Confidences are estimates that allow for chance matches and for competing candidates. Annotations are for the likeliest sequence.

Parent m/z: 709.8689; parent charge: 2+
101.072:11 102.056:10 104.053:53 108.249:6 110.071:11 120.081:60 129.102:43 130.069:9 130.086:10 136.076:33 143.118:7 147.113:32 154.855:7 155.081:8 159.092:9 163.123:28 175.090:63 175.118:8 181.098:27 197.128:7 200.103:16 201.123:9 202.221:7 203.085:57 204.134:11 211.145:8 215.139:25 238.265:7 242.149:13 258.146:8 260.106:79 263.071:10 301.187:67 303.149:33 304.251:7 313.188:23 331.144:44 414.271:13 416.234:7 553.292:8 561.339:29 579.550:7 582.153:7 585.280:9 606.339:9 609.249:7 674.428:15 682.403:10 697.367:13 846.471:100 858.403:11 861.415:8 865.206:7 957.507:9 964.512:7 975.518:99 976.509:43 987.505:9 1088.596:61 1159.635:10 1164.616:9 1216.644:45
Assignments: 102.056 E immonium; 104.053 M immonium; 120.081 F immonium; 129.102 y1-H2O; 130.086 y1-NH3; 147.113 y1; 155.081 internal-GP; 175.090 a2; 200.103 internal-AGA; 203.085 b2; 242.149 internal-GAL; 260.106 b3; 301.187 y3; 303.149 a4; 313.188 internal-AGAL; 331.144 b4; 414.271 y4; 561.339 y5; 674.428 y6; 846.471 y8; 858.403 b9; 957.507 y9-H2O; 975.518 y9; 1088.596 y10; 1159.635 y11
Peptide: MAGALEGDIFIGPK
Confidence in the match: leaning, 65%
Alternative assignments: MAGALEGDLFIGPK [doubtful, 35%]

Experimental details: The sample was prepared from Homo sapiens. Experimental condition: run type: fraction series; strain: Hep3B; material: cells; health: hepatocellular carcinoma; method: Q Exactive, data-dependent LC-MS/MS; fraction: fraction 7. Fragmentation by HCD.